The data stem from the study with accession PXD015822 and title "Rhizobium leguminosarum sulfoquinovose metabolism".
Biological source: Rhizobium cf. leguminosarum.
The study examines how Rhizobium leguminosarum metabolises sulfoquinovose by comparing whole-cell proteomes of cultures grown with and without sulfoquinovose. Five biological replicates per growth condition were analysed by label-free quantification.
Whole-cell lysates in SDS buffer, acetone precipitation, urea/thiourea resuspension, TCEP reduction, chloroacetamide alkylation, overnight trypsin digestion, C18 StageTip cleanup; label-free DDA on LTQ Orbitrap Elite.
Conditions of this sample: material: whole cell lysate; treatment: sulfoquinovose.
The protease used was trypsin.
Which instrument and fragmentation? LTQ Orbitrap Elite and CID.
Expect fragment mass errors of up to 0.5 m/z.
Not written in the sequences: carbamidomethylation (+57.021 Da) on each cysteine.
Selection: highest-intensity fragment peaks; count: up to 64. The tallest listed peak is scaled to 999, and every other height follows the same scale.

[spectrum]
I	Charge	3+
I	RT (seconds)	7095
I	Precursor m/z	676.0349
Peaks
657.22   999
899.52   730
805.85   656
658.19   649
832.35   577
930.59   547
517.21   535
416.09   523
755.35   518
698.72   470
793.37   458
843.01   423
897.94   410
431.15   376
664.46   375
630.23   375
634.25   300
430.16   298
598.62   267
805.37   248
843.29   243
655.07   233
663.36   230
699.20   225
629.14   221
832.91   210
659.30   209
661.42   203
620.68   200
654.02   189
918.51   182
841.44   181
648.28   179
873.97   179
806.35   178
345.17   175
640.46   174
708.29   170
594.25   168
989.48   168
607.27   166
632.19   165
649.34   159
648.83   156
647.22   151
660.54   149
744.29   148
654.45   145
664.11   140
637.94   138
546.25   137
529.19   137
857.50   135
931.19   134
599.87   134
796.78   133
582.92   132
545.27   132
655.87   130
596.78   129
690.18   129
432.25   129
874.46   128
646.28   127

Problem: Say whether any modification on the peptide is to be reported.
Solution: Negative.

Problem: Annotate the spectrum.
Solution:
- 345.17: y3 +LGR
- 416.09: y4 +A
- 517.21: y5 +T
- 630.23: y6 +I
- 793.37: y15^2+
- 843.01: y16^2+ +V
- 899.52: y17^2+ +L
- 598.62: b11^2+
- 634.25: b12^2+ +A
- 698.72: b13^2+ +E
- 755.35: b14^2+ +I
- 805.85: b15^2+ +T
- 841.44: b16^2+ +A
- 897.94: b17^2+ +L

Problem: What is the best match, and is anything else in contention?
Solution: DLLVDVLAHYGAEITALGR
Confidence in the match: confident
Not ruled out: none found

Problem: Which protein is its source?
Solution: mannose-1-phosphate guanylyltransferase (ELH90_20180, A0A7M3DYP0, Rhizobium leguminosarum), residues 186 to 204 (not unique: other genes encoding it, 16).

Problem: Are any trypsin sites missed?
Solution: No missed sites.

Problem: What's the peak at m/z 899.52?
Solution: The signal at m/z 899.52 corresponds to y17^2+, namely the last 17 residues (LVDVLAHYGAEITALGR), charge 2+.